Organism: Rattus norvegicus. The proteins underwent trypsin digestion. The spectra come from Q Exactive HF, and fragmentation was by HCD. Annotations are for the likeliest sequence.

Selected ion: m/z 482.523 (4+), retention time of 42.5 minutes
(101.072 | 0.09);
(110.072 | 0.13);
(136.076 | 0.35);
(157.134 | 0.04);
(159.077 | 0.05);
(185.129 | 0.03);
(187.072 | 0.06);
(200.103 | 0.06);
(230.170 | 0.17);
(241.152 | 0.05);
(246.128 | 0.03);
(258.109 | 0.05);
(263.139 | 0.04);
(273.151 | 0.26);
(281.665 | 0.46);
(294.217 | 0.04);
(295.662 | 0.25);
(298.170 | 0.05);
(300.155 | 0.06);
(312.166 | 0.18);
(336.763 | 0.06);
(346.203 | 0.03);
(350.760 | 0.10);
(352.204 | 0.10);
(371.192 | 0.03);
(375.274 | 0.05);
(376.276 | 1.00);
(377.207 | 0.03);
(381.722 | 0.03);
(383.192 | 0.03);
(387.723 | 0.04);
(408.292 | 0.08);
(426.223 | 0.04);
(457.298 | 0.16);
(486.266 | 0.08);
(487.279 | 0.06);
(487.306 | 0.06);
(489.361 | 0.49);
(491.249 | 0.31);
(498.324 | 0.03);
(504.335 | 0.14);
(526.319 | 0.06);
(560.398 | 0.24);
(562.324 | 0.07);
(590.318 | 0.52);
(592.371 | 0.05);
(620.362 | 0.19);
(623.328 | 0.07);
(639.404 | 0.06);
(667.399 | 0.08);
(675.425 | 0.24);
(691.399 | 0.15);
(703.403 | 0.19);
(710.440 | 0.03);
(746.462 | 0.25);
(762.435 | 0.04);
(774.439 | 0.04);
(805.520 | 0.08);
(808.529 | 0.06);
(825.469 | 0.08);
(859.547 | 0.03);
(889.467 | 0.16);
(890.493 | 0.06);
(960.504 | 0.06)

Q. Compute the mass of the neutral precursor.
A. With 1.00728 as the proton mass, (m/z − 1.00728) × 4 = 1926.063 Da.

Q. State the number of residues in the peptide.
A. It contains 13 residues.

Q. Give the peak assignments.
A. [(101.072, "imm(Q)"), (136.076, "imm(Y)"), (230.170, "intact tag"), (371.192, "int QLE"), (376.276, "y1"), (457.298, "b3"), (487.306, "y2-NH3"), (504.335, "y2"), (592.371, "a4"), (620.362, "b4"), (667.399, "y3"), (691.399, "b5"), (762.435, "b6"), (890.493, "b7")]

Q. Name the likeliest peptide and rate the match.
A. (tmt)-VAGYAAQLEQYQK(tmt)
Confidence in the match: confident, 99%

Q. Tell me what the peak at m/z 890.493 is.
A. m/z: 890.493 | Ion: b7 | Description: the first 7 residues (VAGYAAQ), charge 1+